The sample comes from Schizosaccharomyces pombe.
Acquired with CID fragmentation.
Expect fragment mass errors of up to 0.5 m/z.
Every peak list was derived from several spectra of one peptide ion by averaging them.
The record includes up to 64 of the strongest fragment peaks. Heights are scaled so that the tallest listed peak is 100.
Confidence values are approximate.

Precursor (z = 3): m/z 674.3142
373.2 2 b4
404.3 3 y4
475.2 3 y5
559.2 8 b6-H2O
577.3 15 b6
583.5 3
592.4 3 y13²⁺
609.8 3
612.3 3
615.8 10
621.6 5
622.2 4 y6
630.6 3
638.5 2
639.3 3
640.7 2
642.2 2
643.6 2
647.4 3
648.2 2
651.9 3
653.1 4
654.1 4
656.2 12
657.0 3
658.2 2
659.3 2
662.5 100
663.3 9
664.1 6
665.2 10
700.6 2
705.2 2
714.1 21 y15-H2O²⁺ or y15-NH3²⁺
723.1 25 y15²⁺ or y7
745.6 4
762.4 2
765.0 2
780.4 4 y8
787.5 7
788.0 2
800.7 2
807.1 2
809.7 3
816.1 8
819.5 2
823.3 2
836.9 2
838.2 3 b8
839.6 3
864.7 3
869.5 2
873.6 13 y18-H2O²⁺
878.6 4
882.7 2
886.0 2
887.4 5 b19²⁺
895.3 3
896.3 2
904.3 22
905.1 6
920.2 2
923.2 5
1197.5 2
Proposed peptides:
#1 GTVDGFTC[Carbamidomethyl]STGTGGTFAGVTK, 90%
Modified residues: carbamidomethylation on C8 | Elemental formula: C85H133N23O32S | Calculated monoisotopic mass: 2019.9208 Da | Bonds covered: 8 of 20 | Protein match: Cysteine synthase 1 (cys11, O59701) | Position in protein: 180-200 | Organism: Schizosaccharomyces pombe | Residues the ladder does not order: G1-D4, G5-F6, T7-C8, S9-G13, G14-T15, G18-V19, T20-K21